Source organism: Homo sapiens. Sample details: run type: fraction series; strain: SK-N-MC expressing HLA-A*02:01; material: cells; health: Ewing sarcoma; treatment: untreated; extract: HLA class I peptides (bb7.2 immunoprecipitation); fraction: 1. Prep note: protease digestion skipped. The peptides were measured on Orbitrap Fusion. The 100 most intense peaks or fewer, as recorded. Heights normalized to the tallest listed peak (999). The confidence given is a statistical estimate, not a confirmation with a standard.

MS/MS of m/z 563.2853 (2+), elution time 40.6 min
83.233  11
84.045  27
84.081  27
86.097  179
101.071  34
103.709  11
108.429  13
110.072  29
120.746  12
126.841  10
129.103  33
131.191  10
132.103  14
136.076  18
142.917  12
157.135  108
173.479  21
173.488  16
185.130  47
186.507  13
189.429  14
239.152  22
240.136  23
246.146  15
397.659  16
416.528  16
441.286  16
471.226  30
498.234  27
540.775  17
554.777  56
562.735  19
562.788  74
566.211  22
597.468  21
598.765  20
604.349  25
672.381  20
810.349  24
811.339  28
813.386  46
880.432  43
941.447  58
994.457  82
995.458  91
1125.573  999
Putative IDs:
- ALQKYM[+15.9949]ENL (prob. 99%)
Mods: oxidation on M6
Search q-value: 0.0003
Protein match: Peptide chain release factor 1, mitochondrial (MTRF1, O75570)
Taxon: Homo sapiens
Measured neutral mass: 1124.556 Da
Explained peaks: 132.10 [y(1)], 246.15 [y(2)], 813.39 [y(6)], 941.45 [y(7)], 471.23 [y(7)++], 185.13 [b(2)], 441.29 [b(4)], 604.35 [b(5)], 880.43 [b(7)], 157.14 [a(2)], 554.78 [precursor-NH3++], 1125.57 [precursor], 84.05 [immonium E-H2O], 84.08 [immonium K-NH3], 86.10 [immonium L/I], 101.07 [immonium Q], 136.08 [immonium Y]